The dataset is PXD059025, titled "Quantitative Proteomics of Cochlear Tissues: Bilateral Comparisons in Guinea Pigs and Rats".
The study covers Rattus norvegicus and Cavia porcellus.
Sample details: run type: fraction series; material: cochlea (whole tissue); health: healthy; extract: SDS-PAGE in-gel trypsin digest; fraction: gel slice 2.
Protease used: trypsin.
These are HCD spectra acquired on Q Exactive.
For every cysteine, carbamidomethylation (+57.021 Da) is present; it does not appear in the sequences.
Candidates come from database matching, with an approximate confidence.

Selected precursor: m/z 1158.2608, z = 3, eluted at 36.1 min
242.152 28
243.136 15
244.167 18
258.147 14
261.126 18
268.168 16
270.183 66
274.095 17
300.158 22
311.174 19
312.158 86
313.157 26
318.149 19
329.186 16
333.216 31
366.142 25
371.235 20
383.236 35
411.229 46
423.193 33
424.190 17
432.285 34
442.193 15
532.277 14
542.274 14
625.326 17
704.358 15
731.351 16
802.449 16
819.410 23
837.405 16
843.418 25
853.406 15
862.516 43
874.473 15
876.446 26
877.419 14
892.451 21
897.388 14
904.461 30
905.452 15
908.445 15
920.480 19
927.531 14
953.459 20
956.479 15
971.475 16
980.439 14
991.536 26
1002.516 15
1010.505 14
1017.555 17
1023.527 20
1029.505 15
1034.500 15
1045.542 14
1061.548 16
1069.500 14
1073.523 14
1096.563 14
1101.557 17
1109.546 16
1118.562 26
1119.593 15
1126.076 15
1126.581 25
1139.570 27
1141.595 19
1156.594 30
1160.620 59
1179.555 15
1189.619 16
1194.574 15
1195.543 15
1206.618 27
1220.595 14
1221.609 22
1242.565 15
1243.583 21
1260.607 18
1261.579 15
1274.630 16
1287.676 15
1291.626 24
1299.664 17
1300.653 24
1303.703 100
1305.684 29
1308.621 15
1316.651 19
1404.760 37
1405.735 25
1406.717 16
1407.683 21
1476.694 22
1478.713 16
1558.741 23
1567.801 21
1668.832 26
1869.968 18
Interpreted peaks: y3 at 333.216, y4 at 432.285, y8 at 862.516, y9 at 991.536, y10 at 1119.593, y11 at 1206.618, y12 at 1303.703, y13 at 1404.760, y14 at 1567.801, y15 at 1668.832, b3 at 270.183, b10 at 1023.527, b17 2+ at 853.406, b19 2+ at 953.459, y11-NH3 at 1189.619, y19-NH3 2+ at 1045.542, y20-H2O 2+ at 1073.523, b13-H2O at 1291.626, int. PVD at 312.158, int. PSQE at 442.193
First choice: GLVEPVDVVDNGDGTHTVTYTPSQEGPYIVSVK, 0.90
Formula: C153H238N38O54
Precursor error: +16.1 ppm
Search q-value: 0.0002
Protein: Filamin B (Flnb, A0A0G2JXT8)
Protein positions: 1464-1496
Taxon: Rattus norvegicus